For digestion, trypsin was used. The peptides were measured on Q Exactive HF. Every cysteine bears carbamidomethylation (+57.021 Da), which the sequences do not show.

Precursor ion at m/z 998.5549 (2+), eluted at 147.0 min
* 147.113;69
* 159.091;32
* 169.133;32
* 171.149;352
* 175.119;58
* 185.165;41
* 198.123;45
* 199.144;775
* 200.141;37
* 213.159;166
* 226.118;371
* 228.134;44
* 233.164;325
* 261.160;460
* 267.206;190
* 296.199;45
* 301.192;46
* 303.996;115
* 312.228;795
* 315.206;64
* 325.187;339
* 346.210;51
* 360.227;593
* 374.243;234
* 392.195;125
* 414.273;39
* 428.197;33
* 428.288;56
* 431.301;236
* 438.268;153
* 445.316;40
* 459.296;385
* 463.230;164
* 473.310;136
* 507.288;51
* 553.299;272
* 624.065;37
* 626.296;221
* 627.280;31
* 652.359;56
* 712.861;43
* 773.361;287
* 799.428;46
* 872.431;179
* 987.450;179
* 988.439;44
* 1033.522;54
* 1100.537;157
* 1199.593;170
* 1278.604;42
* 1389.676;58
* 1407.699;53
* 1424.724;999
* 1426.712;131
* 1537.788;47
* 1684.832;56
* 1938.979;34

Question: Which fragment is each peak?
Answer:
m/z 1424.724: y12
m/z 312.228: b3
m/z 199.144: b2
m/z 360.227: int. VIF
m/z 261.160: int. IF
m/z 459.296: b4
m/z 226.118: int. PQ
m/z 171.149: a2
m/z 325.187: int. PQV
m/z 233.164: int. IF-CO
m/z 773.361: y6
m/z 553.299: int. PQVLD
m/z 431.301: a4
m/z 374.243: int. IFL
m/z 626.296: y5
m/z 872.431: y7
m/z 987.450: y8
m/z 1199.593: y10
m/z 213.159: int. VI
m/z 463.230: y4
m/z 1100.537: y9
m/z 438.268: int. LPQV
m/z 473.310: int. VIFL
m/z 392.195: y3
m/z 147.113: y1
m/z 652.359: int. PQVLDV
m/z 1407.699: y12-NH3
m/z 1537.788: y13
m/z 198.123: int. PQ-CO
m/z 228.134: int. QV
m/z 712.861: y12(2+)
m/z 185.165: int. VI-CO

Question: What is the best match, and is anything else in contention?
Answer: VVIFLPQVLDVFYANMK, 0.99

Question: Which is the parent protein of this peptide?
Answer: Protein mono-ADP-ribosyltransferase PARP14 (PARP14, Q460N5), residues 1368 to 1384.

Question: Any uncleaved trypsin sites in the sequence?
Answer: No site was missed.

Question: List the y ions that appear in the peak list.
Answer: y1, y3, y4, y5, y6, y7, y8, y9, y10, y12 and y13.

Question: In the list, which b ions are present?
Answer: b2, b3 and b4.